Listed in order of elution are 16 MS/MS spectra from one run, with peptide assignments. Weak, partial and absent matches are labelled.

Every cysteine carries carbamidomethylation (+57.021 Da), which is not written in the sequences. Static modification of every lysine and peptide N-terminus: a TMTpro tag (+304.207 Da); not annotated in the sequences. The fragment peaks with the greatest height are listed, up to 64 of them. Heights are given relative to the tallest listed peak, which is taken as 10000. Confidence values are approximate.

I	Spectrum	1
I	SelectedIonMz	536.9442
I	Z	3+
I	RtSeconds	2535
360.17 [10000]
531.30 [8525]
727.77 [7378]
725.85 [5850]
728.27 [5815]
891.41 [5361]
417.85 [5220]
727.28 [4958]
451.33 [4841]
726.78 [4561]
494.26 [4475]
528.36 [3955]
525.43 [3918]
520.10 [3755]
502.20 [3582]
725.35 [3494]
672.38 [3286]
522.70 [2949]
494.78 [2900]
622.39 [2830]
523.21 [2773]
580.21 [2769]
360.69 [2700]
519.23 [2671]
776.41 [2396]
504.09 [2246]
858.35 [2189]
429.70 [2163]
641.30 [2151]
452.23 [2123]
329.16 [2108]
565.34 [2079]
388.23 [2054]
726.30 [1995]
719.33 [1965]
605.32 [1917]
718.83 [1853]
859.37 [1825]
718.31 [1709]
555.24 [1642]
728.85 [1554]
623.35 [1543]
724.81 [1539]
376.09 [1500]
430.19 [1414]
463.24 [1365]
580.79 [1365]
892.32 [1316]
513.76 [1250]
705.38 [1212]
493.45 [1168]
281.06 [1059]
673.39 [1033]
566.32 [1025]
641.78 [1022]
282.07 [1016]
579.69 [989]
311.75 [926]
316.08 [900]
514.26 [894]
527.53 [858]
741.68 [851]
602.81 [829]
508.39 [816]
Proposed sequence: M[Oxidation]GYGEEGNK
Confidence in the match: fairly confident, 90%
Close rivals: none
Error: -0.2 ppm; Backbone bonds with an ion: 5 of 8
Annotated peaks:
429.70: b5 2+
451.33: y1
494.26: b6 2+
522.70: b7 2+
531.30: precursor-H2O 3+
565.34: y2
566.32: y2 M+1
579.69: b8 2+ or y8 2+
622.39: y3
672.38: b3
673.39: b3 M+1
858.35: b5

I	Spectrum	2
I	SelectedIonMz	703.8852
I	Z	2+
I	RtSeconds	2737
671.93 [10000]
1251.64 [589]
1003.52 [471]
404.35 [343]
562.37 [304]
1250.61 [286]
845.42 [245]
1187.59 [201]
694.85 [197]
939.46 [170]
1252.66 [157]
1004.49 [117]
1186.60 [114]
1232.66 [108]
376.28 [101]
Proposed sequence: VSAPPM[Oxidation]TVER
Confidence in the match: fairly confident, 90%
Close rivals: none
Error: -0.1 ppm; Backbone bonds with an ion: 3 of 9
Annotated peaks:
376.28: a1
404.35: b1
562.37: b3
845.42: y7
1003.52: y9
1232.66: b9

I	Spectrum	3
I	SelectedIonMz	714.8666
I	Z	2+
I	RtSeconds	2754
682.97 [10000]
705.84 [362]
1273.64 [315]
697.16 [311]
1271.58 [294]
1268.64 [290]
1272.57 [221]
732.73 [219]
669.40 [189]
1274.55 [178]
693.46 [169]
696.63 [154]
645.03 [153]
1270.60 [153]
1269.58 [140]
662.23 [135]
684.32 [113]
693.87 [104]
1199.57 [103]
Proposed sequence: GMGSLGAM[Oxidation]QTR
Confidence in the match: tentative, 55%
Close rivals: GM[Oxidation]GSLGAMQTR [doubtful, 5%]
Too few site-determining ions to place the modification firmly.
Annotated peaks (best match):
705.84: precursor-H2O 2+

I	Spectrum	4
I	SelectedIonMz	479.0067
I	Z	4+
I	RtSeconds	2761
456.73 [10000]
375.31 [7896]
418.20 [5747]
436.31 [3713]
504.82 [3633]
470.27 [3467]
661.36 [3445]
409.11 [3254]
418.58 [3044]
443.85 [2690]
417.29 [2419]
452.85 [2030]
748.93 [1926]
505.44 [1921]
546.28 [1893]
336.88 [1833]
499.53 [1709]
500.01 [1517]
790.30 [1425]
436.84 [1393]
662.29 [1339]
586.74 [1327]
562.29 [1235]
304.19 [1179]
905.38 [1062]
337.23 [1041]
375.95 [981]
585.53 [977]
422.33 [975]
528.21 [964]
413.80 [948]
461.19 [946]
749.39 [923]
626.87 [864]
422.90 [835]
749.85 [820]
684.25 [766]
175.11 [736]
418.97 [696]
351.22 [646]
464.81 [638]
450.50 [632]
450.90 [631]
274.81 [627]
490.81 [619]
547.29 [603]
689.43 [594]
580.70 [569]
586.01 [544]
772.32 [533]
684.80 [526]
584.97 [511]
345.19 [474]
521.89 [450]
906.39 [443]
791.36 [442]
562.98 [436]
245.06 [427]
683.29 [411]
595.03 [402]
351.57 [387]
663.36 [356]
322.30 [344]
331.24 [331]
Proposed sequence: SRIPLHDEDEIER
Confidence in the match: confident, 99%
Close rivals: none
Error: +0.1 ppm; Backbone bonds with an ion: 9 of 12
Annotated peaks:
175.11: y1
274.81: b2 2+
304.19: y2
336.88: b6 3+
375.31: b7 3+
417.29: y3
418.20: y10 3+ or b8 3+
436.31: b5 2+
456.73: b9 3+
504.82: b6 2+
521.89: y8 2+
528.21: y4-H2O
546.28: y4
547.29: y4 M+1
562.29: b7 2+
626.87: b8 2+ or y10 2+
661.36: y5
662.29: y5 M+1
683.29: y11 2+
748.93: b10 2+
772.32: y6-H2O
790.30: y6
791.36: y6 M+1
905.38: y7
906.39: y7 M+1

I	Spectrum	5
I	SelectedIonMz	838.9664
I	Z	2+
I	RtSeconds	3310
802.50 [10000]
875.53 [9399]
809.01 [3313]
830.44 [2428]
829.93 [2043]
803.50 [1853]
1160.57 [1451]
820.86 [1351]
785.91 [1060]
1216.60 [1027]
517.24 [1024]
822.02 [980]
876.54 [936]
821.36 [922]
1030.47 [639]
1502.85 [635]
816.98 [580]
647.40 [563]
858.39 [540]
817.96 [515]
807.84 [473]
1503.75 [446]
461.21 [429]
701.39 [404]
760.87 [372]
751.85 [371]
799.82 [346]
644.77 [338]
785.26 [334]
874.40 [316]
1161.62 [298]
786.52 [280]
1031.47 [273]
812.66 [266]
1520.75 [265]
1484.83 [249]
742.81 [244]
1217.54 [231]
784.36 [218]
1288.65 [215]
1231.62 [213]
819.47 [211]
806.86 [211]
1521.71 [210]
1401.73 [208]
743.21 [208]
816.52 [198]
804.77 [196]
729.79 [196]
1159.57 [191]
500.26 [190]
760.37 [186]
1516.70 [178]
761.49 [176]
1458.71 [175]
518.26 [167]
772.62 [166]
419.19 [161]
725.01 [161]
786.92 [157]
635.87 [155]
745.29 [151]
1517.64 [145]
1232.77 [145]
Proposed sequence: RGEIDGVEQLTR
Confidence in the match: confident, 99%
Close rivals: none
Error: +0.3 ppm; Backbone bonds with an ion: 7 of 11
Annotated peaks:
461.21: b1
517.24: y4
647.40: b3
784.36: y7-H2O
802.50: y7
803.50: y7 M+1
829.93: precursor-H2O 2+
858.39: b5-NH3
875.53: b5
876.54: b5 M+1
1030.47: y9
1160.57: b8
1161.62: b8 M+1
1216.60: y11
1217.54: y11 M+1
1288.65: b9
1401.73: b10
1484.83: b11-H2O
1502.85: b11
1503.75: b11 M+1

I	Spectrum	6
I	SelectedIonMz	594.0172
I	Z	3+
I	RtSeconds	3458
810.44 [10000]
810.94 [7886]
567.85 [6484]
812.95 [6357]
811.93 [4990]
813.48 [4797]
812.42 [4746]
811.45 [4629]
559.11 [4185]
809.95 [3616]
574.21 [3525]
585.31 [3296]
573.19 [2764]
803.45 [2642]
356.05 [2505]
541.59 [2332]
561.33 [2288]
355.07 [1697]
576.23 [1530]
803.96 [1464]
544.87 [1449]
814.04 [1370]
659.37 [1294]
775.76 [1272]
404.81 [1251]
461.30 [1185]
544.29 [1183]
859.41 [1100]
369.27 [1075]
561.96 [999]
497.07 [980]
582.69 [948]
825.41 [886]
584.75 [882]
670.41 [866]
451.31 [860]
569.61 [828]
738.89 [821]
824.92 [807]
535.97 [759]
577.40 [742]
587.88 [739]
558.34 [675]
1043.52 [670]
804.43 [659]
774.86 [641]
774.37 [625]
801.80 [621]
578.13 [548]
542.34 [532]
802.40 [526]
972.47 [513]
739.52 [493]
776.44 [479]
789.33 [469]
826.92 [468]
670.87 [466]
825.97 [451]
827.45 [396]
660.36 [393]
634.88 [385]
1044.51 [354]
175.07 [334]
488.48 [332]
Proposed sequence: KALAEFAHER
Confidence in the match: fairly confident, 90%
Close rivals: none
Error: +0.5 ppm; Backbone bonds with an ion: 9 of 9
Annotated peaks:
175.07: y1
369.27: b1 2+
404.81: b2 2+
461.30: b3 2+
497.07: b4 2+
561.33: b5 2+
634.88: b6 2+
659.37: y5
660.36: y5 M+1
670.41: b7 2+
738.89: b8 2+
803.45: b9 2+
859.41: y7
972.47: y8
1043.52: y9
1044.51: y9 M+1

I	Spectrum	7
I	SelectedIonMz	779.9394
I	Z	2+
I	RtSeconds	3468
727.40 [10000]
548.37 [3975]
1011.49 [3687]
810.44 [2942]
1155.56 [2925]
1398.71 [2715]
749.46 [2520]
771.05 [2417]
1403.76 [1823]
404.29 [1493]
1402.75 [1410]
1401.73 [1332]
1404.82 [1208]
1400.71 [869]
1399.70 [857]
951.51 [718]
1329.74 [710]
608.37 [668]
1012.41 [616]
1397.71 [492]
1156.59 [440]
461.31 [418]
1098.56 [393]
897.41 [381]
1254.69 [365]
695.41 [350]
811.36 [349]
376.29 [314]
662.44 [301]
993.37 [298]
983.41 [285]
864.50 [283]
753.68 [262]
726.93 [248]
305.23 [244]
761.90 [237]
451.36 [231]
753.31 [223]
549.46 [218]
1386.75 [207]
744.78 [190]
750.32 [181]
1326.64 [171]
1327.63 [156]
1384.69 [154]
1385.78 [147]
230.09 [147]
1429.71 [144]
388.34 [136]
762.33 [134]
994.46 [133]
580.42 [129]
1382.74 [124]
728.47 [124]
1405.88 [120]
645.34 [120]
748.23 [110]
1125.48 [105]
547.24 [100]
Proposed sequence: VGFSDSNPK
Confidence in the match: confident, 99%
Close rivals: none
Error: -0.4 ppm; Backbone bonds with an ion: 8 of 8
Annotated peaks:
376.29: a1
404.29: b1
451.36: y1
461.31: b2
548.37: y2
549.46: y2 M+1
580.42: a3
608.37: b3
662.44: y3
695.41: b4
749.46: y4
750.32: y4 M+1
771.05: precursor-H2O 2+
810.44: b5
811.36: b5 M+1
864.50: y5
897.41: b6
951.51: y6
993.37: b7-H2O
1011.49: b7
1012.41: b7 M+1
1098.56: y7
1155.56: y8
1156.59: y8 M+1

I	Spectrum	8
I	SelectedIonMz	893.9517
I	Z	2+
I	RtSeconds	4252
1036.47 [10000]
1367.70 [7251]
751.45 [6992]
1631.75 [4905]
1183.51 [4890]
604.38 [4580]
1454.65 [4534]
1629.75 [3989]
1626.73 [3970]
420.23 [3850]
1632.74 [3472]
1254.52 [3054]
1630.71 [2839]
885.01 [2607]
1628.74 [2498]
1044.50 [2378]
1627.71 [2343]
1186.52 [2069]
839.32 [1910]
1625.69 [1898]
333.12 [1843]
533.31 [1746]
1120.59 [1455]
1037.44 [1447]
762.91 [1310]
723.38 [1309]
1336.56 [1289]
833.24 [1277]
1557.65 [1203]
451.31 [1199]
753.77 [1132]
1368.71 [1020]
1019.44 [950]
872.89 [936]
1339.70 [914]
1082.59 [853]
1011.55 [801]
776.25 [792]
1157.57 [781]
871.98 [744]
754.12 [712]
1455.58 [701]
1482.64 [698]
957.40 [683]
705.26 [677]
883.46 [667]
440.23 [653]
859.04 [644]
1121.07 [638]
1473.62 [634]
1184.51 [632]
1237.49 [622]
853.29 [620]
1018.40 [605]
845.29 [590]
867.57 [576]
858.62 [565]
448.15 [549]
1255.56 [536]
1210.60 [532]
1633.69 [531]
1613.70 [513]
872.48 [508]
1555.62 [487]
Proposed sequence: DLAFPYAQEDTGR
Confidence in the match: confident, 99%
Close rivals: none
Error: +1.7 ppm; Backbone bonds with an ion: 10 of 12
Annotated peaks:
333.12: y3
420.23: b1
448.15: y4
533.31: b2
604.38: b3
705.26: y6
723.38: a4
751.45: b4
776.25: y7
885.01: precursor-H2O 2+
1011.55: b6
1018.40: y9-H2O
1019.44: y9-NH3
1036.47: y9
1037.44: y9 M+1
1082.59: b7
1183.51: y10
1184.51: y10 M+1
1210.60: b8
1237.49: y11-NH3
1254.52: y11
1255.56: y11 M+1
1339.70: b9
1367.70: y12
1368.71: y12 M+1
1454.65: b10
1455.58: b10 M+1
1555.62: b11

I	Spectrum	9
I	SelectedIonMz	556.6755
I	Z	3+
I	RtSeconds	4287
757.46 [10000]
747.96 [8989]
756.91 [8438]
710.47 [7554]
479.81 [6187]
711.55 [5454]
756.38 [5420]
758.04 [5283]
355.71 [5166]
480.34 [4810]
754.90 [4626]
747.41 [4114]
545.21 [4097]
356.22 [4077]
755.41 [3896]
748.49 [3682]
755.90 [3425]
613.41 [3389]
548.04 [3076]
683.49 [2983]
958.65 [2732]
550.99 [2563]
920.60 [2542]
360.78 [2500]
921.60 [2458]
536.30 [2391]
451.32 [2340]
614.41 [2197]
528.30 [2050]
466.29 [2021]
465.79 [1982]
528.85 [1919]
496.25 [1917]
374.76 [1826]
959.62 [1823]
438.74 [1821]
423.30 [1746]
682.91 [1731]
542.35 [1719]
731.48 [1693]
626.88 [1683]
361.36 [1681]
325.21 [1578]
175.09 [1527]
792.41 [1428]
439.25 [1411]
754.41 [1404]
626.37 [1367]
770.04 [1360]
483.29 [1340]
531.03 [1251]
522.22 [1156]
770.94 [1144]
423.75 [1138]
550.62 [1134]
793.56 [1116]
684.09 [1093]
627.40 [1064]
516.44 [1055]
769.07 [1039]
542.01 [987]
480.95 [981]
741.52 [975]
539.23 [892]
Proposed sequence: RTSVPLPPVLER
Confidence in the match: confident, 99%
Close rivals: none
Error: -0.5 ppm; Backbone bonds with an ion: 9 of 11
Annotated peaks:
175.09: y1
325.21: b3 2+
355.71: y6 2+
374.76: b4 2+
423.30: b5 2+
479.81: b6 2+
516.44: y4
528.30: b7 2+
550.99: precursor-H2O 3+
613.41: y5
626.37: b9 2+
682.91: b10 2+
710.47: y6
731.48: b4-NH3
747.41: b11 2+
920.60: y8
958.65: b6
959.62: b6 M+1

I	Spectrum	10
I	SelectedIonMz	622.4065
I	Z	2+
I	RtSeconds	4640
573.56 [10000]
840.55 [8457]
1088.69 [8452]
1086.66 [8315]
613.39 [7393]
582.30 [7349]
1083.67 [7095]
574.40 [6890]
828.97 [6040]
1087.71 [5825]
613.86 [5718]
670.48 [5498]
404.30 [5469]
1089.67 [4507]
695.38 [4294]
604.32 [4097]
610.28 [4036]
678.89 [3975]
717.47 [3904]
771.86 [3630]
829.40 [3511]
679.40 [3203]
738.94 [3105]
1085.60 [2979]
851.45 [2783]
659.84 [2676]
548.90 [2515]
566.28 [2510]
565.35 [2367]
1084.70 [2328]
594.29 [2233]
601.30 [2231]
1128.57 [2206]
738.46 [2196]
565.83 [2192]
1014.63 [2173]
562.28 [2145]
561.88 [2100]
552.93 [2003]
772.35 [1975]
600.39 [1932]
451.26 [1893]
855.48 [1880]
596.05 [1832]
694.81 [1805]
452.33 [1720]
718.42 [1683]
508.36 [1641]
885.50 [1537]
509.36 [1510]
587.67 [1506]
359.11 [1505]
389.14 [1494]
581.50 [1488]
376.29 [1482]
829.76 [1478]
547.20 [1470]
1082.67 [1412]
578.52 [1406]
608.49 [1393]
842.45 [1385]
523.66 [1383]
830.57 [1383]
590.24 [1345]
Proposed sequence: VGIPLATIR
Confidence in the match: confident, 98%
Close rivals: none
Error: -0.0 ppm; Backbone bonds with an ion: 4 of 8
Annotated peaks:
376.29: a1
389.14: y3
404.30: b1
573.56: y5
613.39: precursor-H2O 2+
670.48: y6
840.55: y8
855.48: b6

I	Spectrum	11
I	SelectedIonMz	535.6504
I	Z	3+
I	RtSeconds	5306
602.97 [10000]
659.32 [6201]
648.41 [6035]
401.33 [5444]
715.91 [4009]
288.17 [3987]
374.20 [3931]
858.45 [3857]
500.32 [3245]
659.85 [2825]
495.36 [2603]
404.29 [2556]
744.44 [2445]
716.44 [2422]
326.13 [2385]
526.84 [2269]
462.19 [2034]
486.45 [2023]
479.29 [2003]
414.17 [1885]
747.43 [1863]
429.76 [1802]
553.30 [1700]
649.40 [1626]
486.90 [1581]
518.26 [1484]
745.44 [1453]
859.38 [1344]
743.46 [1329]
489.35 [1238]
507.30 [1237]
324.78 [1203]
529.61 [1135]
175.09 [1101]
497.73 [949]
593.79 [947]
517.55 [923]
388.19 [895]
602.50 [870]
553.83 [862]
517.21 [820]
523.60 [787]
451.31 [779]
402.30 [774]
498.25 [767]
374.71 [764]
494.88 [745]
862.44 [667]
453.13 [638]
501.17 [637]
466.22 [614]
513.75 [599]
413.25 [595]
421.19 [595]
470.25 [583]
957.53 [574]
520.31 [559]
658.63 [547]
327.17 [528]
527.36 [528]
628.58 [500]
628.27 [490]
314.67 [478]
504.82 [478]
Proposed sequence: VMLVDDQVLLR
Confidence in the match: confident, 99%
Close rivals: none
Error: +0.1 ppm; Backbone bonds with an ion: 9 of 10
Annotated peaks:
175.09: y1
288.17: y2
314.67: y5 2+
374.20: b4 2+
401.33: y3
402.30: y3 M+1
404.29: b1
429.76: y7 2+
470.25: y8-H2O 2+
479.29: y8 2+
489.35: b6 2+
500.32: y4
501.17: y4 M+1
507.30: a2
517.21: b2-H2O
526.84: y9-H2O 2+
529.61: precursor-H2O 3+
553.30: b7 2+
593.79: b8-H2O 2+
602.97: b8 2+
628.27: y5
648.41: b3
649.40: b3 M+1
659.32: b9 2+
715.91: b10 2+
743.46: y6
747.43: b4
858.45: y7
859.38: y7 M+1
862.44: b5
957.53: y8

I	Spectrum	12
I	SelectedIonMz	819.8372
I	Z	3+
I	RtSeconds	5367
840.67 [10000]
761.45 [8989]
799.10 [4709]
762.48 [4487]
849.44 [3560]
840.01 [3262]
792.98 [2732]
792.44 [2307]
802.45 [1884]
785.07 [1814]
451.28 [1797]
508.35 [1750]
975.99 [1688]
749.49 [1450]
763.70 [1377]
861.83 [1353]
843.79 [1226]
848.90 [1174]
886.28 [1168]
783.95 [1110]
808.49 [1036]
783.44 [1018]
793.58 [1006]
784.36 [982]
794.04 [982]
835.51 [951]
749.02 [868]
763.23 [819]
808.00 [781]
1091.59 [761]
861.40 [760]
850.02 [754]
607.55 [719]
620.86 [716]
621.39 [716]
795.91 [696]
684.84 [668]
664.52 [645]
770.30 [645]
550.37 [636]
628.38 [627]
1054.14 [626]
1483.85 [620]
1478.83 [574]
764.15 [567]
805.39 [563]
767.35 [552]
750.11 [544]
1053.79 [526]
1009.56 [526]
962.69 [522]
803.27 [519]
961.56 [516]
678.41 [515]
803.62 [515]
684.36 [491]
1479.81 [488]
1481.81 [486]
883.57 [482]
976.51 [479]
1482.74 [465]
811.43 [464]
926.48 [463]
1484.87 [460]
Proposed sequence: M[Oxidation]KVSALLESLPGVGK
Confidence in the match: confident, 99%
Close rivals: none
Error: +1.6 ppm; Backbone bonds with an ion: 8 of 14
Annotated peaks:
451.28: y1
508.35: y2
607.55: y3
664.52: y4
684.36: b7 2+
749.02: b8 2+
761.45: y5
762.48: y5 M+1
783.44: b9-H2O 2+
792.44: b9 2+
840.01: b10-H2O 2+
849.44: b10 2+
961.56: y7
975.99: b13 2+
1478.83: b8-H2O
1479.81: b8-H2O M+1

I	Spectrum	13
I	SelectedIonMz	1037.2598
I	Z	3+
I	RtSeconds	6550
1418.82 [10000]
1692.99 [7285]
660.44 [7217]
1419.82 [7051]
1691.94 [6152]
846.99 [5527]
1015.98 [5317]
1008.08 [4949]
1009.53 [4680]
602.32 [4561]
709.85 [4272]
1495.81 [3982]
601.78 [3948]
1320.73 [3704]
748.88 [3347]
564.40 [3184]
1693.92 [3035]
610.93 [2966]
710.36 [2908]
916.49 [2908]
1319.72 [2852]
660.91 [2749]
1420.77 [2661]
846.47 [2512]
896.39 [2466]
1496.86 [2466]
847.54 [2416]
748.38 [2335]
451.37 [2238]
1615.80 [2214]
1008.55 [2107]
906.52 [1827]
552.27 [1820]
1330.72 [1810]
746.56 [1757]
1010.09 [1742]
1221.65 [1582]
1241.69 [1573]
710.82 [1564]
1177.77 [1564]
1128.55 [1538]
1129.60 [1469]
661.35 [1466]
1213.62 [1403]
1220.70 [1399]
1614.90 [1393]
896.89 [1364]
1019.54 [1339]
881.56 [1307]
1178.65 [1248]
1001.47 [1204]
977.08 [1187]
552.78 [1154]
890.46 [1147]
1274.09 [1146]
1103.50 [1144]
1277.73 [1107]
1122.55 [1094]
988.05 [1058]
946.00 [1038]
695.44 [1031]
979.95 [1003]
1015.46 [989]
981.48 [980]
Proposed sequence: ITNLCQSVVVPVPVFGDVSMVLK
Confidence in the match: fairly confident, 90%
Close rivals: none
Error: -0.0 ppm; Backbone bonds with an ion: 10 of 22
Annotated peaks:
451.37: y1
564.40: y2
610.93: b8 2+
660.44: b9 2+
709.85: b10 2+
746.56: b4
748.88: y11 2+
846.99: y13 2+
881.56: y5
906.52: b5
946.00: y15 2+
1008.08: b16 2+
1103.50: b7-H2O
1220.70: b8
1319.72: b9
1330.72: b22 2+
1418.82: b10
1419.82: b10 M+1
1495.81: y11
1496.86: y11 M+1
1614.90: b12
1691.94: y13
1692.99: y13 M+1

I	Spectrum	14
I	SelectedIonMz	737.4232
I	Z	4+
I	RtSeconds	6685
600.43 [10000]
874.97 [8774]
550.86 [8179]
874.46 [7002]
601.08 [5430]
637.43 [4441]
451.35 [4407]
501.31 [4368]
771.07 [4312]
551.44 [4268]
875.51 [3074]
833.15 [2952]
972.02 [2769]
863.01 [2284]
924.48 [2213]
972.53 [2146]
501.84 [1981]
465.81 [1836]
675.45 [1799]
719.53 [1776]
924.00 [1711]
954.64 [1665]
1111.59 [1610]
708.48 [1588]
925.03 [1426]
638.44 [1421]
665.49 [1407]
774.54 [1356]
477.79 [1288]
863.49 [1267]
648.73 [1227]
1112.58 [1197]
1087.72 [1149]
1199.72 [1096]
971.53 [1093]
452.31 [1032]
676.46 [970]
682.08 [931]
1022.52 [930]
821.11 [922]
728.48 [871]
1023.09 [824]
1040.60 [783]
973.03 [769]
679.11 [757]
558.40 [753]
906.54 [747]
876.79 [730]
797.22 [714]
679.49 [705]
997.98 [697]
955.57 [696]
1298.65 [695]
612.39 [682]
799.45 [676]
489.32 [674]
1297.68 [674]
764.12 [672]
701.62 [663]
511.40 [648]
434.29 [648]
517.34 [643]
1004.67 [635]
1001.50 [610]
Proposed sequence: EPSGVVGAVVPWNFPLTLAAWK
Confidence in the match: fairly confident, 90%
Close rivals: none
Error: -0.9 ppm; Backbone bonds with an ion: 8 of 21
Annotated peaks:
451.35: y1
452.31: y1 M+1
501.31: b8 2+
550.86: b9 2+
600.43: b3-H2O or b10 2+
637.43: y2
638.44: y2 M+1
675.45: b4
676.46: b4 M+1
708.48: y3
774.54: b5
863.49: b14-H2O 2+
874.97: y12 2+
924.48: y13 2+
1001.50: b8
1199.72: b10

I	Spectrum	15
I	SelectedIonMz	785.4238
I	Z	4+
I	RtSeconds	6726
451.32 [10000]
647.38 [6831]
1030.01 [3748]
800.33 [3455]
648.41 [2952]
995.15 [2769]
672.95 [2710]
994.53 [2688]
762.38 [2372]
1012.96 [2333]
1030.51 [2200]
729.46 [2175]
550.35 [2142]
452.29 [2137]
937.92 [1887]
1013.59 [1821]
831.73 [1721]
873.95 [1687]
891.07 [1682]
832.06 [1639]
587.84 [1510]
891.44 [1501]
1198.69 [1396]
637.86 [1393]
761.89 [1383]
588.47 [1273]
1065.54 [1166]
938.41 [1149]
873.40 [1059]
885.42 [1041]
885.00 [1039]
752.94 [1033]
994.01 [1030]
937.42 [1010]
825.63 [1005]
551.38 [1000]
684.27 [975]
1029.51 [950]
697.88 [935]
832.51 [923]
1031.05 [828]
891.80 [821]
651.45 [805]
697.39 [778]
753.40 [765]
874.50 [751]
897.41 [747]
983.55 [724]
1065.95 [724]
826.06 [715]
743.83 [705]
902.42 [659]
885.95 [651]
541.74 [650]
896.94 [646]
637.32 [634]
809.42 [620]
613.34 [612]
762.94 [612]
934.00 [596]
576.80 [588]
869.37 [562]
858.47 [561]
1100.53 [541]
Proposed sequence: DGGLPPDFAVETLEGALAATEETVK
Confidence in the match: fairly confident, 90%
Close rivals: none
Error: +1.0 ppm; Backbone bonds with an ion: 10 of 24
Annotated peaks:
451.32: y1
452.29: y1 M+1
550.35: y2
551.38: y2 M+1
576.80: y8 2+
647.38: b4
648.41: b4 M+1
651.45: y3
697.39: y11 2+
761.89: y12 2+
800.33: b13-H2O 2+
873.95: b14 2+
891.44: y5-H2O
937.42: b16 2+
938.41: b7-H2O
994.01: b17 2+
1030.01: b18 2+
1065.54: b19 2+

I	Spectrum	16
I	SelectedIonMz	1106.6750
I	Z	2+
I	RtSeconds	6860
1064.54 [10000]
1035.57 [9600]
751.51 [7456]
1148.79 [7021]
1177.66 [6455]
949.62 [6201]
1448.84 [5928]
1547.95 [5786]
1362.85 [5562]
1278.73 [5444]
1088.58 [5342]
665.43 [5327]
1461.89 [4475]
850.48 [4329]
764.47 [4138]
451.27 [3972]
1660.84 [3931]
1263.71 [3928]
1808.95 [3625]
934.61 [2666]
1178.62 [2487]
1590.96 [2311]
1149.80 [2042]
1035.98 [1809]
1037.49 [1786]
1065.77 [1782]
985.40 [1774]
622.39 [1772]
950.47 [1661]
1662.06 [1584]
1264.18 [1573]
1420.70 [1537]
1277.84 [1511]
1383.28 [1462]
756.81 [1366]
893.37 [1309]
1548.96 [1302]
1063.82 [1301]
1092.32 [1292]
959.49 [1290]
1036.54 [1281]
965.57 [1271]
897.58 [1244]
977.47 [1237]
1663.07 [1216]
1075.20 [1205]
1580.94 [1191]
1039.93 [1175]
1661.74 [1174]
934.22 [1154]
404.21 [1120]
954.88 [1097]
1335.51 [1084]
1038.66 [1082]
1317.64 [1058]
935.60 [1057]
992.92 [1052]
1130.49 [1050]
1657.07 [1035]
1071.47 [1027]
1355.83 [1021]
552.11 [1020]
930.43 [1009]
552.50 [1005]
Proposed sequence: VFAEVVDITGIVLTK
Confidence in the match: confident, 99%
Close rivals: none
Error: -1.0 ppm; Backbone bonds with an ion: 12 of 14
Annotated peaks:
404.21: b1
451.27: y1
552.50: y2
622.39: b3
665.43: y3
751.51: b4
764.47: y4
850.48: b5
934.61: y6
935.60: y6 M+1
949.62: b6
950.47: b6 M+1
1035.57: y7
1064.54: b7
1148.79: y8
1149.80: y8 M+1
1177.66: b8
1178.62: b8 M+1
1263.71: y9
1278.73: b9
1317.64: b10-H2O
1362.85: y10
1448.84: b11
1461.89: y11
1547.95: b12
1548.96: b12 M+1
1590.96: y12
1660.84: b13
1661.74: b13 M+1
1808.95: y14

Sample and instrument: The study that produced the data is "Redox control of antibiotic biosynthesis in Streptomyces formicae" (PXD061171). This sample is of Streptomyces formicae origin. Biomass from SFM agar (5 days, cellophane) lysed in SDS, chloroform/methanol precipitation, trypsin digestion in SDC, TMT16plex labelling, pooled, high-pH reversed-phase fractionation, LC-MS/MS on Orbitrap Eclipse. Sample details: material: whole-cell biomass; medium: SFM agar; time: 5 days growth. Enzyme used for proteolysis: trypsin. MS instrument: Orbitrap Eclipse | fragmentation: CID. Fragments were measured at unit resolution, so match them within 0.5 m/z.